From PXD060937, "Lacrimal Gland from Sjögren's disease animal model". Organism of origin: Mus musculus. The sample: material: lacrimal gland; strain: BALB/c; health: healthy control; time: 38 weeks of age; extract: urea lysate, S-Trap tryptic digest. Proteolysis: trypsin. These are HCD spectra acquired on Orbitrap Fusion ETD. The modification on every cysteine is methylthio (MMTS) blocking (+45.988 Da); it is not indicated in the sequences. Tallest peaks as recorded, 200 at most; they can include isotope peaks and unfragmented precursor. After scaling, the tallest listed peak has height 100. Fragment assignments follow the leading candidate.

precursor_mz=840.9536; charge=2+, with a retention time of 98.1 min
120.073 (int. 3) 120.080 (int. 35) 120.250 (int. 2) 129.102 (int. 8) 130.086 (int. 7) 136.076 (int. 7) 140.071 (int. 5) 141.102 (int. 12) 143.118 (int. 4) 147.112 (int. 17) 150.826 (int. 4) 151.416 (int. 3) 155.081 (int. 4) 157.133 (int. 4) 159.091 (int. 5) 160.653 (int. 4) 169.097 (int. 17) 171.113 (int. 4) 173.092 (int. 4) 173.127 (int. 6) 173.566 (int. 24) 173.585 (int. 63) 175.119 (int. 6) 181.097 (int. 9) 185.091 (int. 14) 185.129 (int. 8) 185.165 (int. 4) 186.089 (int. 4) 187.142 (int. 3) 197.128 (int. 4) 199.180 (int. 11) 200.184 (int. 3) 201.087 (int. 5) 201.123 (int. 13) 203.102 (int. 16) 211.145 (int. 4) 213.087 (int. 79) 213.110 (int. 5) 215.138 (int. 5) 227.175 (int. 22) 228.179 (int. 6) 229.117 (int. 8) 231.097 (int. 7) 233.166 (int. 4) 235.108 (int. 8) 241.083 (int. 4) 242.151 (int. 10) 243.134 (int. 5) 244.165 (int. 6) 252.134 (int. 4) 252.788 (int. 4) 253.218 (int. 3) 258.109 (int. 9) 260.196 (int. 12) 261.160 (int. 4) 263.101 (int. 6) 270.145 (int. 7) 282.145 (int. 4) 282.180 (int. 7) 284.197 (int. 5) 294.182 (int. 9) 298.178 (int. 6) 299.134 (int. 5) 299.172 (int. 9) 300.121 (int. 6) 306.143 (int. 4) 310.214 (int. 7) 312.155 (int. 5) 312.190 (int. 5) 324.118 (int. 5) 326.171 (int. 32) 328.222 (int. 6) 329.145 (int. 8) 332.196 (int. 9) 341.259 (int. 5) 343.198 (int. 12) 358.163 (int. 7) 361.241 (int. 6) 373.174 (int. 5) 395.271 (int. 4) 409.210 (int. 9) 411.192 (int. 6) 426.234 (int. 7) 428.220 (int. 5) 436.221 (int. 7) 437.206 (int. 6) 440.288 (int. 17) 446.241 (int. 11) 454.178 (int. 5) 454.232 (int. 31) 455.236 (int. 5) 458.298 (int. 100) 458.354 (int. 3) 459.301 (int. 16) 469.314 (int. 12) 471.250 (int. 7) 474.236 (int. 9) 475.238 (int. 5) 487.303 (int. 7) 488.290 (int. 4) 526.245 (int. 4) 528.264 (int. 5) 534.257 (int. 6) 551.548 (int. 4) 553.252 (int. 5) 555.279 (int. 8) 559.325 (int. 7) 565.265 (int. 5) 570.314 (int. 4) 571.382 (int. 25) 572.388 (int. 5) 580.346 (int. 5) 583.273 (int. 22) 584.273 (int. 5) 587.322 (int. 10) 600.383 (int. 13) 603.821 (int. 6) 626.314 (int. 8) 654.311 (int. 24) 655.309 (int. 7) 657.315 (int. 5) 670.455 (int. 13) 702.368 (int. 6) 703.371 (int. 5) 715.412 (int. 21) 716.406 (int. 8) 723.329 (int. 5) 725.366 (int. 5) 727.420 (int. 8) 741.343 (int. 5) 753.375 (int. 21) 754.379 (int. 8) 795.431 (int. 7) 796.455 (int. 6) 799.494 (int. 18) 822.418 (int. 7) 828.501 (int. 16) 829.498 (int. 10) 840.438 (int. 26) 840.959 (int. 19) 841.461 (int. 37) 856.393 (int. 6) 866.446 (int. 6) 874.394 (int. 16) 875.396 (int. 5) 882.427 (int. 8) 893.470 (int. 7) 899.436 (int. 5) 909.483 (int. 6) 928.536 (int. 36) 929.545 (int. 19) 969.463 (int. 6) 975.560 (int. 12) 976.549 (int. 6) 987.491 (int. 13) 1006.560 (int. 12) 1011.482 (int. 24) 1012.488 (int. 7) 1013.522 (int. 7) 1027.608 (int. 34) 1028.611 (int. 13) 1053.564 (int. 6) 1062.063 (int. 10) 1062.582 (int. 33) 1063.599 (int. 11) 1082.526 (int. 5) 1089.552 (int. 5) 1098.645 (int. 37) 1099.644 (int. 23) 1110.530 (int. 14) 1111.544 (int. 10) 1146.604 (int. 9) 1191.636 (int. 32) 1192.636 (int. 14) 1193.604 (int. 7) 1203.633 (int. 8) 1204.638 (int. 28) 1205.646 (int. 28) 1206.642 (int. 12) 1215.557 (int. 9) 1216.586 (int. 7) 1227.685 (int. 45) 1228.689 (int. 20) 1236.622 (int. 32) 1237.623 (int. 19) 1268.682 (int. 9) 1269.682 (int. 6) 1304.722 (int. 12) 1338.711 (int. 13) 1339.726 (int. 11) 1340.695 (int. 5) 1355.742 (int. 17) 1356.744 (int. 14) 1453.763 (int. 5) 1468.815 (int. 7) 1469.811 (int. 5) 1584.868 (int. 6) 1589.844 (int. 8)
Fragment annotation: 129.102 y1-H2O | 130.086 y1-NH3 | 143.118 AV-CO internal | 147.112 y1 | 171.113 AV internal | 173.092 EA-CO internal | 185.091 a2 | 197.128 TL-H2O internal | 201.087 EA internal | 201.123 DL-CO internal | 211.145 LP internal | 213.087 b2 | 215.138 TL internal | 229.117 DL internal | 242.151 LQ internal | 258.109 QE internal | 260.196 y2 | 294.182 LPT-H2O internal | 298.178 a3 | 310.214 VLP internal | 312.190 LPT internal | 326.171 b3 | 329.145 QEA internal | 358.163 VEE internal | 361.241 y3 | 426.234 a4 | 436.221 b4-H2O | 437.206 b4-NH3 | 440.288 y4-H2O | 454.232 b4 | 455.236 b4 13C | 458.298 y4 | 459.301 y4 13C | 555.279 a5 | 565.265 b5-H2O | 571.382 y5 | 572.388 y5 13C | 583.273 b5 | 584.273 b5 13C | 626.314 a6 | 654.311 b6 | 655.309 b6 13C | 670.455 y6 | 753.375 b7 | 754.379 b7 13C | 799.494 y7 | 840.959 precursor++ | 841.461 precursor++ 13C | 882.427 b8 | 928.536 y8 | 929.545 y8 13C | 1011.482 b9 | 1012.488 b9 13C | 1027.608 y9 | 1028.611 y9 13C | 1098.645 y10 | 1099.644 y10 13C | 1110.530 b10 | 1227.685 y11 | 1228.689 y11 13C | 1338.711 y12-NH3 | 1339.726 y12-NH3 13C | 1355.742 y12 | 1356.744 y12 13C | 1468.815 y13 | 1469.811 y13 13C
Likeliest peptide: PDLQEAVEEVLPTLK, 0.99
Intensity explained: 47% | Bond coverage: 13 of 14 | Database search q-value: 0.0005 | From protein: Long-chain fatty acid transport protein 2 (Slc27a2, O35488) | Residues: 159-173 | Organism: Mus musculus | Precursor neutral mass: 1679.893 Da | Termini: one end was not made by the enzyme | Order not fixed by the main ion series: P1-D2